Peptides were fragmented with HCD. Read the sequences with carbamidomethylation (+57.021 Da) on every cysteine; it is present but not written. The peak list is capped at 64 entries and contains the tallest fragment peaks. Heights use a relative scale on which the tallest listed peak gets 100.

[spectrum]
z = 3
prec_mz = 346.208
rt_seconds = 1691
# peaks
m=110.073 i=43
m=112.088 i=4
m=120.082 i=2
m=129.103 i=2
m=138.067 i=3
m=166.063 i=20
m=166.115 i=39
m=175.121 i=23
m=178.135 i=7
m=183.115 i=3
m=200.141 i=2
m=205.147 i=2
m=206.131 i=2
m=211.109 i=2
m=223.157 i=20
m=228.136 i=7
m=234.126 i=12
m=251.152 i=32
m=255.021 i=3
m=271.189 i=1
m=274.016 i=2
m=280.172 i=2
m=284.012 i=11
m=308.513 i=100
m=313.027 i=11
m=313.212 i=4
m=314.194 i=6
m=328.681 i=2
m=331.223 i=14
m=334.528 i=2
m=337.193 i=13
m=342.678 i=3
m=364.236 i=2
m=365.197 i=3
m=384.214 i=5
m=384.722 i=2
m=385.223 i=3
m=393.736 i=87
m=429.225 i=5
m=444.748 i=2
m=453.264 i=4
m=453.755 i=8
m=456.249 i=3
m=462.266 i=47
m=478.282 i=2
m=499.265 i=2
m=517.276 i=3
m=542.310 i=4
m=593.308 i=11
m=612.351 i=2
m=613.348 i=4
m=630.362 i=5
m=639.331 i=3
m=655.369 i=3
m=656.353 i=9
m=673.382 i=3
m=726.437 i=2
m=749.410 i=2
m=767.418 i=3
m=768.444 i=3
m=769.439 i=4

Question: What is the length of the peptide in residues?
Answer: 8 amino acid residues.

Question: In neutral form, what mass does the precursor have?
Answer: 1035.602 Da, where the mass equals 3 times (m/z − 1.00728).

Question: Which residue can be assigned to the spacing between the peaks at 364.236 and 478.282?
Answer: The peaks are 114.046 apart, matching asparagine (N) with residue mass 114.043.

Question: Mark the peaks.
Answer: y1 +R = 175.121, y2 +R = 331.223, y2^2+ = 166.115, y4^2+ +LD = 280.172, y5 +N = 673.382, y5^2+ = 337.193, y6^2+ +L = 393.736, y7^2+ +H = 462.266, y7^3+ = 308.513, b2 +IH = 251.152, b3 +L = 364.236, b4 +N = 478.282, y2-H2O = 313.212, y2-NH3 = 314.194, y3-NH3 = 429.225, y4-NH3 = 542.310, y5-H2O = 655.369, y5-NH3 = 656.353, y5-NH3^2+ = 328.681, y6-NH3 = 769.439, y6-NH3^2+ = 385.223, y7-H2O^2+ = 453.264, y7-NH3^2+ = 453.755, a2 = 223.157, internal-LN-CO = 200.141, internal-LN = 228.136, internal-HLN = 365.197, internal-LNLD = 456.249, internal-NLDR = 499.265, Imm-H = 110.073, Imm-R-NH3 = 112.088

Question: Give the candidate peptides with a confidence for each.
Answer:
1. IHLNLDRR: 0.99